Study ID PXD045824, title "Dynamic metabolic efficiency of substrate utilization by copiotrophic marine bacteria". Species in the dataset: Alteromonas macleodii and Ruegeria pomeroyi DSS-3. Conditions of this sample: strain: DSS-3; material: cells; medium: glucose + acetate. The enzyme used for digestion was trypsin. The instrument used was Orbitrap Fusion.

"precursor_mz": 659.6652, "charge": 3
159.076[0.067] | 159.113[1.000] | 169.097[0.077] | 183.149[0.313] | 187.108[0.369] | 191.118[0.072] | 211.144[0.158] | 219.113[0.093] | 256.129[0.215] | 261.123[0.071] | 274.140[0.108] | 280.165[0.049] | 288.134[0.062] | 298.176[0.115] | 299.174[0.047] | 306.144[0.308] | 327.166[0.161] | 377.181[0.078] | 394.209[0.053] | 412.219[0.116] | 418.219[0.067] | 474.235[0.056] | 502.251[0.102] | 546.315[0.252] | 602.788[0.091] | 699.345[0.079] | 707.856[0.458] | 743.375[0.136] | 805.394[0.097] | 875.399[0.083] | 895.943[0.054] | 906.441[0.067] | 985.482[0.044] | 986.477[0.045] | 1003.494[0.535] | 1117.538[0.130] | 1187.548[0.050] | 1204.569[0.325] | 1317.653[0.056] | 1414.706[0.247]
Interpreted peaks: [(546.32, "y4"), (805.39, "y7"), (906.44, "y8"), (1003.49, "y9"), (502.25, "y9^2+"), (1117.54, "y10"), (1204.57, "y11"), (602.79, "y11^2+"), (1317.65, "y12"), (1414.71, "y13"), (707.86, "y13^2+"), (743.38, "y14^2+"), (895.94, "y17^2+"), (187.11, "b2"), (274.14, "b3"), (985.48, "y9-18"), (986.48, "y9-17"), (1187.55, "y11-17"), (699.35, "y13-17^2+"), (169.10, "b2-18"), (256.13, "b3-18"), (327.17, "b4-18"), (474.24, "b5-18"), (159.11, "a2"), (159.08, "internal SA"), (183.15, "internal PI-28"), (191.12, "internal AF-28"), (211.14, "internal PI"), (219.11, "internal AF"), (280.17, "internal PIS-18"), (288.13, "internal SAF-18"), (298.18, "internal PIS"), (306.14, "internal SAF"), (377.18, "internal SAFA"), (412.22, "internal PISN")]
ID: SVSAFAPISNPTGSDWGRK
Est. probability: 0.99
PTMs: none
Precursor mass error: -0.7 ppm
Matched intensity: 95%
Backbone bonds with an ion: 11 of 18
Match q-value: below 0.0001
Protein: S-formylglutathione hydrolase (SPO3829, Q5LLU2)
Protein positions: 166-184
Neutral mass: 1975.974 Da
Order not shown by the fragments: S1-V2, A4-F5, G13-D15, W16-K19